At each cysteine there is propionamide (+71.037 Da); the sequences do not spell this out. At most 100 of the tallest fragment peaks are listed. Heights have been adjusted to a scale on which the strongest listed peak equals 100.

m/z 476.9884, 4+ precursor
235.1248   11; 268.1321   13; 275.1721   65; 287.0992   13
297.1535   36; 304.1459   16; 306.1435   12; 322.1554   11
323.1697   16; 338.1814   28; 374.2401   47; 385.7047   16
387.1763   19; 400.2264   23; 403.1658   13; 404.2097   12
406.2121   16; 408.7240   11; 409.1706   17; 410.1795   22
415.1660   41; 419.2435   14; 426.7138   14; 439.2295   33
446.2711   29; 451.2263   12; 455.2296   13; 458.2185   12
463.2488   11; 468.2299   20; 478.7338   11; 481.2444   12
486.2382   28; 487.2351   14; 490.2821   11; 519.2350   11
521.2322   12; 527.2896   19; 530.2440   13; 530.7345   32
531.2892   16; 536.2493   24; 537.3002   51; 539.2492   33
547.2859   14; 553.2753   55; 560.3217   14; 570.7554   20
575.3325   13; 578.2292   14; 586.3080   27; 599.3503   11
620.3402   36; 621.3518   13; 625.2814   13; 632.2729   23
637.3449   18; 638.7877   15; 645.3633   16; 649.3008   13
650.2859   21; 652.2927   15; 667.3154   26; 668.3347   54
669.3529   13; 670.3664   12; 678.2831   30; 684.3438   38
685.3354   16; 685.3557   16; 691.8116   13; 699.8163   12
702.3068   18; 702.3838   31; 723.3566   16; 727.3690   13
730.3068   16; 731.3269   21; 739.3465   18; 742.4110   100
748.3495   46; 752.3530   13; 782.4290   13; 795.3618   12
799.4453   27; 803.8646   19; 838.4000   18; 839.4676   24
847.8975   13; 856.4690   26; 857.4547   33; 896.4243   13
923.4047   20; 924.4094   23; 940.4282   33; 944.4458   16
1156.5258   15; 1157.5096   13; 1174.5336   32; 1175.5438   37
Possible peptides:
1. LPAQPSHPHCVNNTYR (confidence 99%)
Formula: C82H125N27O24S; Monoisotopic mass: 1903.9111 Da; Precursor mass error: +7.0 ppm; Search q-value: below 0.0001; From protein: Kelch-like protein 22 (KLHL22, Q53GT1); Position in protein: 13-28; Measured neutral mass: 1903.924 Da; Order taken from the database: A3-Q4, S6-H7, C10-V11, Y15-R16
Peak identities: y4-H2O 2+ (268.1321); PAQ internal (297.1535); y2 (338.1814); b8-NH3 2+ (406.2121); y3 (439.2295); y8-H2O 2+ (530.2440); y8-NH3 2+ (530.7345); y4-NH3 (536.2493); y8 2+ (539.2492); y4 (553.2753); y5-H2O (649.3008); y5-NH3 (650.2859); y5 (667.3154); y11 2+ (699.8163); PSHPHC internal (730.3068); y12-H2O 2+ (739.3465); y12 2+ (748.3495); y13-NH3 2+ (803.8646); y14 2+ (847.8975); y15 2+ (896.4243); y7-NH3 (923.4047); y7-NH3 M+1 (924.4094); y7 (940.4282); y9-H2O (1156.5258); y9-NH3 (1157.5096); y9 (1174.5336); y9 M+1 (1175.5438)

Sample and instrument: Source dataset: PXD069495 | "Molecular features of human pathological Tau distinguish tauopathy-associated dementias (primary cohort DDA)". Sample: Homo sapiens. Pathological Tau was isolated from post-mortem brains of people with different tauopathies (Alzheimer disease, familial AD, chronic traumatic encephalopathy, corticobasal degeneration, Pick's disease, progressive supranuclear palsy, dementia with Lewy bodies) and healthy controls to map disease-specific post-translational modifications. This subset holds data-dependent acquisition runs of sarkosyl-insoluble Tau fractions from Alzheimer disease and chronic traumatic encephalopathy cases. Experimental condition: material: cerebral cortex; clinical group: chronic traumatic encephalopathy; extract: sarkosyl-insoluble fraction. Enzyme used for proteolysis: trypsin. Instrument for these spectra: timsTOF Pro.